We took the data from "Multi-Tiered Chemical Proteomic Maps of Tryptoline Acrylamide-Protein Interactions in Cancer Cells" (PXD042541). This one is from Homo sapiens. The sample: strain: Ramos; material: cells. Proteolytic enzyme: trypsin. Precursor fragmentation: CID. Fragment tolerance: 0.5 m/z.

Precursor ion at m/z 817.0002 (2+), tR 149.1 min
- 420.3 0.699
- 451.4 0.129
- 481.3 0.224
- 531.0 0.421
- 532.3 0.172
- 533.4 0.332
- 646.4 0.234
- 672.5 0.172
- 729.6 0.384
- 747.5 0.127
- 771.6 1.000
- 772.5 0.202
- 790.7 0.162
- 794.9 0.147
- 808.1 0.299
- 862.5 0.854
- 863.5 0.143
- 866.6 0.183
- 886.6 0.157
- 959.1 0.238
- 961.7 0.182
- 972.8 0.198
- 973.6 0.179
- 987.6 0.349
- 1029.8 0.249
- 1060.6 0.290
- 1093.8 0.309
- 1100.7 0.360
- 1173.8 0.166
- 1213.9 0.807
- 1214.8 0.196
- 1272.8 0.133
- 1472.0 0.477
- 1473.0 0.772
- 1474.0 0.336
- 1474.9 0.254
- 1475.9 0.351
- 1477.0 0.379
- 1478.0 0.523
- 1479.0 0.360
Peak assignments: [(672.5, "y6"), (771.6, "y7 +V"), (886.6, "y8 +D"), (987.6, "y9 +T"), (1100.7, "y10 +L"), (1213.9, "y11 +I"), (420.3, "b1 +(+304.21)-D"), (533.4, "b2 +I"), (646.4, "b3 +L"), (747.5, "b4 +T"), (862.5, "b5 +D"), (961.7, "b6 +V"), (1060.6, "b7 +V"), (1173.8, "b8 +I"), (1272.8, "b9 +V"), (729.6, "b4-H2O"), (808.1, "precursor-H2O++"), (772.5, "y7 isotope"), (863.5, "b5 isotope"), (1214.8, "y11 isotope")]
Best hit: (+304.21)-DILTDVVIVVSR, 99%
Modified residues: a TMTpro tag on the N-terminus | Formula: C67[13C]7H130N16[15N]2O22 | Calculated mass: 1631.9783 Da | Explained intensity: 54% | Bonds covered: 9 of 11 | Organism: Homo sapiens | Order taken from the database: V10-R12